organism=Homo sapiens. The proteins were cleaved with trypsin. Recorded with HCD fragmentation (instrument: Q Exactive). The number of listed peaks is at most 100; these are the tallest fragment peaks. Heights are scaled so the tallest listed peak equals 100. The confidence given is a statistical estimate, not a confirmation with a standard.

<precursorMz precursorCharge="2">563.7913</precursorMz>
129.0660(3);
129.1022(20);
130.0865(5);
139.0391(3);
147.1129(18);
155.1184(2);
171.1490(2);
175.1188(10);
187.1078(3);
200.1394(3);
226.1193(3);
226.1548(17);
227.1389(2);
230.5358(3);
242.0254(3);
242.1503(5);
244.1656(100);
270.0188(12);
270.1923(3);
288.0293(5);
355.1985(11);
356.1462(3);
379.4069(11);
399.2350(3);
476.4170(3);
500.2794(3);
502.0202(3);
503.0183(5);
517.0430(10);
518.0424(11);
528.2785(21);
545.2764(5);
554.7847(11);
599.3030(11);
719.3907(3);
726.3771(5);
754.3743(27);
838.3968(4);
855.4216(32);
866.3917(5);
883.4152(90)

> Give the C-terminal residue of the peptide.
K = lysine.

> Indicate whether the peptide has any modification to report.
No modification to report.

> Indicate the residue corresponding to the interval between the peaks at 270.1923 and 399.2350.
The gap equals 129.0427 and corresponds to glutamate (E), which has a residue mass of 129.0426.

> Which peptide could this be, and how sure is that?
#1 RLEEPEEPK - 99%

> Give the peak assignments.
129.1022 (y1-H2O), 130.0865 (y1-NH3), 147.1129 (y1), 226.1548 (y2-H2O), 227.1389 (y2-NH3), 244.1656 (y2), 270.1923 (b2), 355.1985 (y3-H2O), 356.1462 (int(EEP)), 399.2350 (b3), 500.2794 (a4), 528.2785 (b4), 554.7847 (precursor-H2O²⁺), 599.3030 (y5), 726.3771 (a6), 754.3743 (b6), 855.4216 (a7), 866.3917 (b7-NH3), 883.4152 (b7)

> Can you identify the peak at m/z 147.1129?
m/z 147.1129 corresponds to y1, i.e. the last residue (K), charge 1+.

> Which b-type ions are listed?
b2, b3, b4, b6 and b7.

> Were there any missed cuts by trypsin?
After R1; 1 in total.